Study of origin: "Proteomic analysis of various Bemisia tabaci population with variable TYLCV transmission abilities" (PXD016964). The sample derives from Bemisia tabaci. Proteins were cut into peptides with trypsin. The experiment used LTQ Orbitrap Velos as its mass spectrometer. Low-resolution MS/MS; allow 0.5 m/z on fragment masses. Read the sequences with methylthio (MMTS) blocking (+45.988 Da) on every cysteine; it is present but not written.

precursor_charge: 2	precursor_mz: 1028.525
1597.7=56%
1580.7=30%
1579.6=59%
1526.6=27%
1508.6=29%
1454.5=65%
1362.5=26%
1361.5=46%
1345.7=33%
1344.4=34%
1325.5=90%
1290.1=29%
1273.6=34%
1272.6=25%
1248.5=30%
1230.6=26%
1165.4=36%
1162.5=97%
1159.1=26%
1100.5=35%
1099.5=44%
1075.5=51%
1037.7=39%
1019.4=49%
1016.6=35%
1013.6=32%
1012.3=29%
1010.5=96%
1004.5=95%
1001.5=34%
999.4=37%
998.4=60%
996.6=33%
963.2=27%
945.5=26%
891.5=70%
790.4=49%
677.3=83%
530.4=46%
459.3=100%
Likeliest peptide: QAMASLEYSALTIFAPTNK
Est. probability: 99%
Calculated mass: 2055.0347 Da; Share of listed intensity explained: 54%; Backbone bonds with an ion: 10 of 18; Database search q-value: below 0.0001; Protein match: FAS1 domain-containing protein (BEMITA_LOCUS13659, A0A9P0CCJ9); Position in protein: 53-71; Observed mass: 2055.035 Da
Assignments: y4+ at 459.3; y5+ at 530.4; y6+ at 677.3; y7+ at 790.4; y8+ at 891.5; y9+ at 1004.5; y10+ at 1075.5; y11+ at 1162.5; y12+ at 1325.5; y13+ at 1454.5; b11+ at 1165.4; b14+ at 1526.6; b15+ at 1597.7; b9-H2O+ at 963.2; b12-H2O+ at 1248.5; b14-H2O+ at 1508.6; parent-H2O++ at 1019.4